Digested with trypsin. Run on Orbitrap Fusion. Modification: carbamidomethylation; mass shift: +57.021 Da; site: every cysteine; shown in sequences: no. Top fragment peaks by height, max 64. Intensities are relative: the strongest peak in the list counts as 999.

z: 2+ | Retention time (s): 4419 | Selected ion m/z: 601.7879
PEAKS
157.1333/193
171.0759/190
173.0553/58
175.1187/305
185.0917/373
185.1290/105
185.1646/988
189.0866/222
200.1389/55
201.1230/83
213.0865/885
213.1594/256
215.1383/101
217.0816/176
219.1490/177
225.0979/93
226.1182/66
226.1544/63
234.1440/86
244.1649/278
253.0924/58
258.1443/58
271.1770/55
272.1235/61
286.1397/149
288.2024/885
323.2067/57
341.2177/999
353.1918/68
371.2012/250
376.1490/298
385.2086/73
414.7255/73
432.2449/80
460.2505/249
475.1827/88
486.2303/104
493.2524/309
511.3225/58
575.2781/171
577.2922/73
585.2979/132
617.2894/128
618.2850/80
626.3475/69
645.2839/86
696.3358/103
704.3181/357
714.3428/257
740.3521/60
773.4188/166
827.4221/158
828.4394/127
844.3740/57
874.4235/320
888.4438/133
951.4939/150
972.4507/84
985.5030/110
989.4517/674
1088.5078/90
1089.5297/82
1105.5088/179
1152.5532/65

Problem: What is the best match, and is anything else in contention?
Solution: PDYLEVDHSK
Match probability: 0.99

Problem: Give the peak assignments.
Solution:
| m/z | ion |
|---|---|
| 185.0917 | a2 |
| 213.0865 | b2 |
| 234.1440 | y2 |
| 353.1918 | y3-H2O |
| 371.2012 | y3 |
| 376.1490 | b3 |
| 486.2303 | y4 |
| 585.2979 | y5 |
| 696.3358 | y6-H2O |
| 714.3428 | y6 |
| 827.4221 | y7 |
| 1105.5088 | y9 |

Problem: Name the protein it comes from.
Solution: Small ribosomal subunit protein uS4 (rpsD, Q5LNM2, Ruegeria pomeroyi), residues 165 to 174.